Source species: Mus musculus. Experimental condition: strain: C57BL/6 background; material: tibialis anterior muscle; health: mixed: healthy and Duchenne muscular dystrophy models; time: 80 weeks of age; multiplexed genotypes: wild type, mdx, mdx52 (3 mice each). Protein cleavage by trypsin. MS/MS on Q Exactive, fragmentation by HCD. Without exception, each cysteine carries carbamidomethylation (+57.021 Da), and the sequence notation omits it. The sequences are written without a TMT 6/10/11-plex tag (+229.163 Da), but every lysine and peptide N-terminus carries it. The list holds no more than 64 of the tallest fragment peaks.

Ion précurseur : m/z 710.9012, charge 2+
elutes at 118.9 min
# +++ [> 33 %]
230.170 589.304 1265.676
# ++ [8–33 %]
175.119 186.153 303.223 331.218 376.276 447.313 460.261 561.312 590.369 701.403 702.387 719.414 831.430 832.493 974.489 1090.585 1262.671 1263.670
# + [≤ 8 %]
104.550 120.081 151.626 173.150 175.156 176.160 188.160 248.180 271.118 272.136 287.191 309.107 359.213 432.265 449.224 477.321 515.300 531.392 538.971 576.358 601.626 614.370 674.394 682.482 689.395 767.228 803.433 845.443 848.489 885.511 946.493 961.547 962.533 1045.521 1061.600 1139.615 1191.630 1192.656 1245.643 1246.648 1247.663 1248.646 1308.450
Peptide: TEELEE[Methyl]AK (confidence 60%); alternatively TEELE[Methyl]EAK (confidence 30%)
Labelled peaks (first sequence):
* 376.276 = y1
* 447.313 = y2
* 590.369 = y3
* 719.414 = y4
* 832.493 = y5
* 961.547 = y6
* 1090.585 = y7
* 331.218 = b1
* 460.261 = b2
* 589.304 = b3
* 702.387 = b4
* 831.430 = b5
* 974.489 = b6
* 1045.521 = b7
* 701.403 = y4-H2O
* 303.223 = a1
* 432.265 = a2
* 561.312 = a3
* 674.394 = a4
* 803.433 = a5
* 946.493 = a6
* 230.170 = tag ion